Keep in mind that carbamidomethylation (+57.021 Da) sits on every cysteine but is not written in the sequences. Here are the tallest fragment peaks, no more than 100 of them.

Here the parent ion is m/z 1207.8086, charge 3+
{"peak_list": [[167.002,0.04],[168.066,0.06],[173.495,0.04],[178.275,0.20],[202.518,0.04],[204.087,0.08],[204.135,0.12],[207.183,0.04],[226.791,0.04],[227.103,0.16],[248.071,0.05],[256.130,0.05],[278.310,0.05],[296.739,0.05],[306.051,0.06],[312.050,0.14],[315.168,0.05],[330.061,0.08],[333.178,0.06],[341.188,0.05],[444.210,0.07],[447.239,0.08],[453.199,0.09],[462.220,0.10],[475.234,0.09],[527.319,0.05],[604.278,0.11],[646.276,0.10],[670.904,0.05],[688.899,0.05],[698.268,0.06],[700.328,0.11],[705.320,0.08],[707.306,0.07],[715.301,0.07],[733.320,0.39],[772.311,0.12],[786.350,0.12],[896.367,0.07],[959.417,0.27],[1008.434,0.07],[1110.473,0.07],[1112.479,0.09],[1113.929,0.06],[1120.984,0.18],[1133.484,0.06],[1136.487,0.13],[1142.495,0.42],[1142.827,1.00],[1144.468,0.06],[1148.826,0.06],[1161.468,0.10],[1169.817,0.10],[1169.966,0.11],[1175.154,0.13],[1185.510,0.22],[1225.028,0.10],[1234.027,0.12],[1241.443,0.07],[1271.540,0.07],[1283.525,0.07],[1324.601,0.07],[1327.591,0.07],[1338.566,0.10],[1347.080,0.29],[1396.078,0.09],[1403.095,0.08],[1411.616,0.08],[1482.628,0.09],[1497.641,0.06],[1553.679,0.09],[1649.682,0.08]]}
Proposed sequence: KSCVEEPEPEPEAAEGDGDKKGNAEGS[+79.9663]S[+79.9663]DEEGK
Reliability: firm
Mods: phosphorylation on S27 and phosphorylation on S28 | Molecular formula: C138H219N39O69P2S | Theoretical neutral mass: 3620.4023 Da | Share of listed intensity explained: 34% | Cleavages seen: 11 of 32
Ion assignments: 204.135 is y(2), 333.178 is y(3), 462.220 is y(4), 475.234 is b(4), 604.278 is b(5), 733.320 is b(6), 959.417 is b(8), 1185.510 is b(10), 1411.616 is b(12), 1553.679 is b(14), 1327.591 is b(25)^2, 315.168 is y(3)-18, 444.210 is y(4)-18, 646.276 is y(6)-98, 1241.443 is y(12)-98, 1169.966 is y(23)-98^2, 1396.078 is y(27)-98^2, 1347.080 is b(26)-18^2, 447.239 is a(4), 705.320 is a(6), 1175.154 is parent-98^3, 453.199 is int. EPEP

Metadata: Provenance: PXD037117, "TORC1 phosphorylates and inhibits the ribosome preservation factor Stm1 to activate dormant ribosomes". Species listed for the study: Saccharomyces cerevisiae and Homo sapiens. The sample: extract: phosphopeptides (Fe(III)-IMAC enrichment). Instrument used: Orbitrap Fusion Lumos.